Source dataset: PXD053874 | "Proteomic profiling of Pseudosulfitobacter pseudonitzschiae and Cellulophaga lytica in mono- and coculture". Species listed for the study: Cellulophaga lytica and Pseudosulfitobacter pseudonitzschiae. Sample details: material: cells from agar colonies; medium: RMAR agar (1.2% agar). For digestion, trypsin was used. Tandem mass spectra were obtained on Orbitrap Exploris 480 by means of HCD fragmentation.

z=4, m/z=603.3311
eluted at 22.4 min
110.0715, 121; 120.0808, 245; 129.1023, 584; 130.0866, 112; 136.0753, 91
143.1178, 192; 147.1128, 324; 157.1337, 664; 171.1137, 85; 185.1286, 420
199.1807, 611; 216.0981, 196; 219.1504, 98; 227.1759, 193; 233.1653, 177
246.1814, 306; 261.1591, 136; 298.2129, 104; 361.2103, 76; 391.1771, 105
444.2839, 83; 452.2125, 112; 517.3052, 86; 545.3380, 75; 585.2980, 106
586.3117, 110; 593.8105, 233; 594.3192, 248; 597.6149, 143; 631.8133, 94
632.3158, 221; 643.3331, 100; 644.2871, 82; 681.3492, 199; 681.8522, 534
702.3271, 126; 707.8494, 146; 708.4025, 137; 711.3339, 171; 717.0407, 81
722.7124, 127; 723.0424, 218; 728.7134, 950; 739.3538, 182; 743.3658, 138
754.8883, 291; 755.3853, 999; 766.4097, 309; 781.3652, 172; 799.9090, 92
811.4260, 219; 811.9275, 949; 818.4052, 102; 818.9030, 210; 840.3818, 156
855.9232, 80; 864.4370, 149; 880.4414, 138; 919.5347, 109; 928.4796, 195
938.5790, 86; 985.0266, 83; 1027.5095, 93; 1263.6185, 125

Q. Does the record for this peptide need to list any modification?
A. No.

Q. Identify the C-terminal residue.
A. Lysine, K.

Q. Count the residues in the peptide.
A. The peptide has 21 residues.

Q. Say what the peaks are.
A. y1 (147.1128), y4 (517.3052), y10(2+) (586.3117), y11(2+) (643.3331), y12(2+) (707.8494), y13(2+) (743.3658), y14(2+) (799.9090), y15(2+) (864.4370), y16(2+) (928.4796), y17(2+) (985.0266), y19(3+) (728.7134), y20(3+) (766.4097), b2 (227.1759), y1-H2O (129.1023), y1-NH3 (130.0866), y15-NH3(2+) (855.9232), a2 (199.1807), immonium H (110.0715)

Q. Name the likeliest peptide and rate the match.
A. IISQIKEIAENTSSNHKELQK (99%)